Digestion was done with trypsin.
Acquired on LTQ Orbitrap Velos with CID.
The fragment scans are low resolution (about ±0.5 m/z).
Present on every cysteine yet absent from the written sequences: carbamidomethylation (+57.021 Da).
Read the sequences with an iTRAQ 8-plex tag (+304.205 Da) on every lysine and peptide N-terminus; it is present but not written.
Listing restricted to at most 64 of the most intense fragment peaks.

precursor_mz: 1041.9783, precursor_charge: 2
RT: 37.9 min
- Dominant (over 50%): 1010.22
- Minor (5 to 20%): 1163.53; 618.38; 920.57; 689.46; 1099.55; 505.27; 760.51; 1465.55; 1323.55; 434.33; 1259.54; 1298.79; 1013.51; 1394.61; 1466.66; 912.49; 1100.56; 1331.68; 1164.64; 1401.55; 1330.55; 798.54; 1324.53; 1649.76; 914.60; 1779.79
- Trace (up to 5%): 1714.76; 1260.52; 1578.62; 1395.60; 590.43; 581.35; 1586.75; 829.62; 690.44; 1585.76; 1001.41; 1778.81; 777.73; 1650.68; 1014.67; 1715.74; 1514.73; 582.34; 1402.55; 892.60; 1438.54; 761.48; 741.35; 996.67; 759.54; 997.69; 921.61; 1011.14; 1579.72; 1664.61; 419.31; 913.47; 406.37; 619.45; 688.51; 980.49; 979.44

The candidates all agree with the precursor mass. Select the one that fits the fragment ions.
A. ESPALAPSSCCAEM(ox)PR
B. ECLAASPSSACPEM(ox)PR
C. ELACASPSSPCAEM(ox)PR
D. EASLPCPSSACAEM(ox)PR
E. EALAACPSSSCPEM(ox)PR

The peptide is EALAACPSSSCPEM(ox)PR (E).

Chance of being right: 99%
Interpreted peaks: a1 406.37, y3 419.31, b1 434.33, b2 505.27, a3 590.43, b3 618.38, b3+i 619.45, b4 689.46, b4+i 690.44, b5 760.51, b5+i 761.48, b6 920.57, b6+i 921.61, y8 979.44, y10 1163.53, y10+i 1164.64, y11 1323.55, y11+i 1324.53, y12 1394.61, y12+i 1395.60, y13 1465.55, y13+i 1466.66, y14 1578.62, y14+i 1579.72, y15 1649.76, y15+i 1650.68